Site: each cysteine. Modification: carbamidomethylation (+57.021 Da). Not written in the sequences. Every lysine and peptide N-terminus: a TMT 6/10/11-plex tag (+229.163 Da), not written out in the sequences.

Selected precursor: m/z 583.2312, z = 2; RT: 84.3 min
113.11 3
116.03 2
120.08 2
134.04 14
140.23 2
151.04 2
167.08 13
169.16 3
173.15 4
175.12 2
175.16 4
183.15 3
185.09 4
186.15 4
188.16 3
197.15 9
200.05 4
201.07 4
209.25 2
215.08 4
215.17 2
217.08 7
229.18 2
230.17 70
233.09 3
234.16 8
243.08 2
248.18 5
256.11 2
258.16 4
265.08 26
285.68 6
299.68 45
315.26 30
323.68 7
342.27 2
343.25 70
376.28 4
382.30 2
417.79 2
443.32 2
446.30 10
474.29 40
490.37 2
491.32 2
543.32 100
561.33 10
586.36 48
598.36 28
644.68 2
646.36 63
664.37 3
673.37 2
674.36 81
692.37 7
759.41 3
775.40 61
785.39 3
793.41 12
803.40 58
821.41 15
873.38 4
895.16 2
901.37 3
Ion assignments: y1 +D at 134.04; y2 +M at 265.08; b1 +L at 343.25; b2 +M at 474.29; b5 +S[+79.9663]ME at 901.37; y1-H2O at 116.03; b3-H3PO4 at 543.32; b4-H3PO4 at 674.36; b5-H3PO4 at 803.40; a1 at 315.26; a2 at 446.30; a5 at 873.38; whole tag at 230.17
Suggested sequence: LMS[+79.9663]MEMD (high)
Formula: C41[13C]4H78N8[15N]O18PS3
Theoretical neutral mass: 1164.4469 Da
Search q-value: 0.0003
Species: Homo sapiens
Observed mass: 1164.448 Da
Order taken from the database: S3-E5

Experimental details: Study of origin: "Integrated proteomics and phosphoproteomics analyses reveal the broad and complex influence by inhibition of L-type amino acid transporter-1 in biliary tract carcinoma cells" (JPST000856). Species: Homo sapiens. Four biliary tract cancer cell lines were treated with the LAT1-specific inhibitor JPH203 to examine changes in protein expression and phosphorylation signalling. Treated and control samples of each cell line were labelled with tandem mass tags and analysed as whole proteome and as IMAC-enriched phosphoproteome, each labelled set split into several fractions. Sample conditions: strain: HuCCT1; material: biliary tract cancer cells; extract: IMAC phosphopeptide enrichment. The protease used was trypsin. Instrument: Q Exactive.